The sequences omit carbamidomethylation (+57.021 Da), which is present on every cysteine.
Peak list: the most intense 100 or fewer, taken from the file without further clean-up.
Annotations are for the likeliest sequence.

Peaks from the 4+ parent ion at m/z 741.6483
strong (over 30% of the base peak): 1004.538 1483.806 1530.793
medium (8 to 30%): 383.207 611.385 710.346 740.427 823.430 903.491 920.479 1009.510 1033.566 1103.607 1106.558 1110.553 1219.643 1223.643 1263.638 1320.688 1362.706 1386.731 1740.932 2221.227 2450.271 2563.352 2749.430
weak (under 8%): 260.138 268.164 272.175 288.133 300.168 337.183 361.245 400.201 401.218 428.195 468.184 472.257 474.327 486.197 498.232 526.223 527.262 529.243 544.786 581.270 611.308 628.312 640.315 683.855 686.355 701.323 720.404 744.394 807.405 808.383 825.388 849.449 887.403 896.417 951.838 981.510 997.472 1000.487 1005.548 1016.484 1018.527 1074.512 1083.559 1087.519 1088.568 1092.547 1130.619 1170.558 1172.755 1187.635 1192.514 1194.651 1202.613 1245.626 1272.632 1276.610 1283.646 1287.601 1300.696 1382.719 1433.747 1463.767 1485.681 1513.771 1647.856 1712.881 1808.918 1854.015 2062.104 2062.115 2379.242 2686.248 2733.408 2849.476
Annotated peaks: y3 +ITK at 361.245, y4 +L at 474.327, y5 +H at 611.385, y7 +YE at 903.491, y8 +T at 1004.538, y9 +V at 1103.607, y10 +C at 1263.638, y11 +V at 1362.706, y12 +A at 1433.747, y13 +P at 1530.793, y15 +PI at 1740.932, y16 +L at 1854.015, y18 +HA at 2062.115, y21 +EST at 2379.242, y22 +A at 2450.271, y23 +L at 2563.352, y24 +W at 2749.430, b3 +ITW at 401.218, b10 at 1110.553, b11 +L at 1223.643, b12 +P at 1320.688, b22 2+ at 1245.626, y13-NH3 at 1513.771, b3-H2O at 383.207, b10-H2O at 1092.547, internal TW-CO at 260.138, internal PAV at 268.164, internal WL-CO at 272.175, internal TW at 288.133, internal WL at 300.168, internal PAVC at 428.195, internal TWLA at 472.257, internal PAVCV at 527.262, internal PAVCVT at 628.312, y8 13C at 1005.548
Peptide call: ITWLAESTHALPIPAVCVTYEHLITK
Confidence: 0.99
Other candidates: none in contention
PTMs: only the fixed ones
Calculated mass: 2962.5627 Da
Error: +0.5 ppm
Share of listed intensity explained: 51%
Bond coverage: 18 of 25
Precursor neutral mass: 2962.564 Da

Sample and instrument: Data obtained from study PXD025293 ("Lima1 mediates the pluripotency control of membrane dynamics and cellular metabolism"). The sample under study is from Mus musculus. Digestion protease: trypsin. Data were collected on timsTOF Pro. Processing: isotope clusters collapsed and converted to charge 1; other peaks left as measured.